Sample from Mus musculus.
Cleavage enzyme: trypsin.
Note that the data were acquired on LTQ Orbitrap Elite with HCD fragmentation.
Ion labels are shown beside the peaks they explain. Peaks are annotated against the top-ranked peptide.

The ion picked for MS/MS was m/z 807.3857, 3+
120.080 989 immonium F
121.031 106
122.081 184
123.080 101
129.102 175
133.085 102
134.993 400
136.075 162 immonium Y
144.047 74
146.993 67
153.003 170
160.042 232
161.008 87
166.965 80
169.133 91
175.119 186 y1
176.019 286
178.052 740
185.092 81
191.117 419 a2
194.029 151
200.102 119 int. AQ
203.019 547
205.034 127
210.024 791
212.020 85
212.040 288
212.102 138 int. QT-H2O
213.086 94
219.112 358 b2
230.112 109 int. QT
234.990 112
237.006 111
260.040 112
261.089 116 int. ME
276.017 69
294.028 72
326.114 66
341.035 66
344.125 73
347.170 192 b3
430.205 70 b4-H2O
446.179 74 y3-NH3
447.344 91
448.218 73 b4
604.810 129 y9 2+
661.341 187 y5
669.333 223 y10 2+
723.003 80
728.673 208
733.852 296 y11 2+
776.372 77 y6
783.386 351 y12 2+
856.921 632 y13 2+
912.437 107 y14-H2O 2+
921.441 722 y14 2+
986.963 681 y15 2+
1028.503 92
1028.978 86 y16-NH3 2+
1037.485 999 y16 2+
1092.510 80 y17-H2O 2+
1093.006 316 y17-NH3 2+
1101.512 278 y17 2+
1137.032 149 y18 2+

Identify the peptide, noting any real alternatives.
FAQTMEFVEEYLRDVVC(cam)QR - 99%

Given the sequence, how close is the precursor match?
m/z calculated: 807.3840. Resulting error: +2.2 ppm.

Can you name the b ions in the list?
b2, b3 and b4.

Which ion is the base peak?
m/z 1037.485 is y16 2+: the last 16 residues (TMEFVEEYLRDVVCQR), charge 2+.

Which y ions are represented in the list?
y1, y5, y6, y9, y10, y11, y12, y13, y14, y15, y16, y17 and y18.